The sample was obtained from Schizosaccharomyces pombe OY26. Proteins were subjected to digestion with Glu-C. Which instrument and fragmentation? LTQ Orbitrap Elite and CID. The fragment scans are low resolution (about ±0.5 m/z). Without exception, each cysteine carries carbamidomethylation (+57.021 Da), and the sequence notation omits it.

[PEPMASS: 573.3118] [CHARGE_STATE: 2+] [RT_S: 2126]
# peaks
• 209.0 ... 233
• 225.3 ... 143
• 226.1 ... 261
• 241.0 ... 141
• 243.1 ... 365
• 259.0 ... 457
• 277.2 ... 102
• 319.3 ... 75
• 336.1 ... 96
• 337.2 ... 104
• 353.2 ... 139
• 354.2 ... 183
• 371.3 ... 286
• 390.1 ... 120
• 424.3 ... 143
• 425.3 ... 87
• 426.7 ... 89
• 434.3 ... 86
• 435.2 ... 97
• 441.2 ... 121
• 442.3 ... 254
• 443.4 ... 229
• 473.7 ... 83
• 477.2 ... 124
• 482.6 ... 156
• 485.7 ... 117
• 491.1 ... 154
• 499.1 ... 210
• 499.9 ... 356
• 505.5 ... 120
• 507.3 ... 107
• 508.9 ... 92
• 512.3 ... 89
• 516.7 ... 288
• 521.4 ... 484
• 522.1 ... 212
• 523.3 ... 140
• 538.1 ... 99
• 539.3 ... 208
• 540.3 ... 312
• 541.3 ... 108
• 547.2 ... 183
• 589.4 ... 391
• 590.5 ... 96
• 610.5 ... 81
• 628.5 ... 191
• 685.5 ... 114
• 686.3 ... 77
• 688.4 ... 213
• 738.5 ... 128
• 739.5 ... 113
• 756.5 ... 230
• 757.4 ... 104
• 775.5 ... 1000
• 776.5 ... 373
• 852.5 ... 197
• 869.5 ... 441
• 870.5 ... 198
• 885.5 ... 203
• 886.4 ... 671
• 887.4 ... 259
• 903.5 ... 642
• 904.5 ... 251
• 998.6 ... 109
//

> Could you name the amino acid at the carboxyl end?
Glutamate [E].

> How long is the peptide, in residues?
The peptide is 10 residues long.

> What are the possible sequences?
NKQSVKALEE
Match confidence: 99%

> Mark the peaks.
277.2 y2, 390.1 y3, 589.4 y5, 688.4 y6, 775.5 y7, 903.5 y8, 243.1 b2, 371.3 b3, 685.5 b6, 756.5 b7, 869.5 b8, 998.6 b9, 499.9 b9^2, 885.5 y8-H2O, 886.4 y8-NH3, 225.3 b2-H2O, 226.1 b2-NH3, 353.2 b3-H2O, 354.2 b3-NH3, 441.2 b4-NH3, 539.3 b5-H2O, 540.3 b5-NH3, 738.5 b7-H2O, 852.5 b8-NH3, 541.3 b5-NH3 M+1, 590.5 y5 M+1, 776.5 y7 M+1, 870.5 b8 M+1, 887.4 y8-NH3 M+1, 904.5 y8 M+1

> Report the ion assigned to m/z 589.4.
That peak, m/z 589.4, is y5: the last 5 residues (KALEE), charge 1+.